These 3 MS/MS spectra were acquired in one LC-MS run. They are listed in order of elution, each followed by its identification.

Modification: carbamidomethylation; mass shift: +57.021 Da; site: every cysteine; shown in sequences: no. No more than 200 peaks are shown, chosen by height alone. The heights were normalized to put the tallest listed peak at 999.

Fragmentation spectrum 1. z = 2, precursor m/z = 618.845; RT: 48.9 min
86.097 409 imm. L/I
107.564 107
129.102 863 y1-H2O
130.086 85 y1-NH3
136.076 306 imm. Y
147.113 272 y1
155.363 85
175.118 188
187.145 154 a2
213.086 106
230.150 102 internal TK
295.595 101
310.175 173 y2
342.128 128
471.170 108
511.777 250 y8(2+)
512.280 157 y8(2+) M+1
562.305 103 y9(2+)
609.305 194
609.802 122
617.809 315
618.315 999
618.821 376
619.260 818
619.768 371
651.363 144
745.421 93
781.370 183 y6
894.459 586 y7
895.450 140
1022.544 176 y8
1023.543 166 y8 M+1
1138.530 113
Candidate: LTKLQDDIYK, very strong, 99%

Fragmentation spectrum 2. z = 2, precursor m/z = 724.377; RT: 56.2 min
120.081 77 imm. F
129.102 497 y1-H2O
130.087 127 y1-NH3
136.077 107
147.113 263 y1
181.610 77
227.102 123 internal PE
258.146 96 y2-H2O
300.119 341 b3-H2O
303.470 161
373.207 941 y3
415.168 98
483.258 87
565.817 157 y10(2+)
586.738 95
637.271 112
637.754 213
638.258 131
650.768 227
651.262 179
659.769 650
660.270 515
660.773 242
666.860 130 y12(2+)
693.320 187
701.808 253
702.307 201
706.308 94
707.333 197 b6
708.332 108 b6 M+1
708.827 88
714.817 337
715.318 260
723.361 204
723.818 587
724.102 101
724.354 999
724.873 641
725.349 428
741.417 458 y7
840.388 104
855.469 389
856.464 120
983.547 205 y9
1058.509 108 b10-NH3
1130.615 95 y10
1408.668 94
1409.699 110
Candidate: DTTFKNPTGLPEK, very strong, 99%

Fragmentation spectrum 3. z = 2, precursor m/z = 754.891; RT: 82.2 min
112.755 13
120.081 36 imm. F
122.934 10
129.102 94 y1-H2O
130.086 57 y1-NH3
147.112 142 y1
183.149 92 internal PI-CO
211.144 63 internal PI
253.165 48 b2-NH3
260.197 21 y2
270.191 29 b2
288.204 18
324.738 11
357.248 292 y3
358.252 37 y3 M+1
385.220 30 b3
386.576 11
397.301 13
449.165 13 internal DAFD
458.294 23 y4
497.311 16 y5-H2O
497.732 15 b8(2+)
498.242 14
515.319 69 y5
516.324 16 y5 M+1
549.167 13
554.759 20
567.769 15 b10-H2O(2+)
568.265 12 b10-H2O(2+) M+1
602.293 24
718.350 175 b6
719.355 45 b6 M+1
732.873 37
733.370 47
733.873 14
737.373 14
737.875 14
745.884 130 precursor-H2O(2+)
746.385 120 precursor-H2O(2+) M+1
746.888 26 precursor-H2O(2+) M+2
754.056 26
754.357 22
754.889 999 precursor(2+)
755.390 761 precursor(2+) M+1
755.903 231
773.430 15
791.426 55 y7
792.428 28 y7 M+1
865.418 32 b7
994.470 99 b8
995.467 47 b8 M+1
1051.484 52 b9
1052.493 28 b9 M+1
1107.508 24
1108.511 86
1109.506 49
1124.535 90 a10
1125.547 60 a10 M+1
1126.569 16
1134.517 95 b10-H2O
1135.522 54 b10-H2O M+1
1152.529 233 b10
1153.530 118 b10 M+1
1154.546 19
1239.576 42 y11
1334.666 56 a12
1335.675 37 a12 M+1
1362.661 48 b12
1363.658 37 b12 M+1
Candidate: IRDAFDFEGTPIK, very strong, 99%

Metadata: The material is from Bacillus atrophaeus ATCC 9372. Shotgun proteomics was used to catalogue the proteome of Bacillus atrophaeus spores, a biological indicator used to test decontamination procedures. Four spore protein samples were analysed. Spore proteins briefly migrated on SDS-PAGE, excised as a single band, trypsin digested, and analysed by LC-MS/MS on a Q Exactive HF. The sample was digested using trypsin. The instrument in this experiment was Q Exactive HF.